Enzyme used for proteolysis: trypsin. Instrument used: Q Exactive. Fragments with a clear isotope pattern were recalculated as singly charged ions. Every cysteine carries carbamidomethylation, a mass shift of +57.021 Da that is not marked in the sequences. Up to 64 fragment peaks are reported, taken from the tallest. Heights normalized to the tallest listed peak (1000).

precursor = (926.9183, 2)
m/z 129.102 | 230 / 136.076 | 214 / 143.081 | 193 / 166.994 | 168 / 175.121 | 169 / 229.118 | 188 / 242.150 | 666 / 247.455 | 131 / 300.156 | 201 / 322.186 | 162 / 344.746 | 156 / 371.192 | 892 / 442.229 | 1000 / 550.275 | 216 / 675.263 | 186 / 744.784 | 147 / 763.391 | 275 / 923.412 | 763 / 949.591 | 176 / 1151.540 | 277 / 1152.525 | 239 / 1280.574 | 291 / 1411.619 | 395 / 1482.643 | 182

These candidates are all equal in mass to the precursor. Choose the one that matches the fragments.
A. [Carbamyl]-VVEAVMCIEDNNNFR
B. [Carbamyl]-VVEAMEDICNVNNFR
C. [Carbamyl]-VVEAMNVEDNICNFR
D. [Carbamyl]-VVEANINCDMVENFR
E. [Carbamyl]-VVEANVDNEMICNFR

The peptide is [Carbamyl]-VVEAMEDICNVNNFR (B). For the b and y ions, the match counts are 9 for A, 13 for B, 9 for C, 8 for D and 8 for E.

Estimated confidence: 90%
Fragment matches:
* 175.121 = y1+
* 322.186 = y2+
* 550.275 = y4+
* 763.391 = y6+
* 923.412 = y7+
* 1151.540 = y9+
* 1280.574 = y10+
* 1411.619 = y11+
* 1482.643 = y12+
* 143.081 = b1+
* 242.150 = b2+
* 371.192 = b3+
* 442.229 = b4+
* 229.118 = VE internal
* 300.156 = VEA internal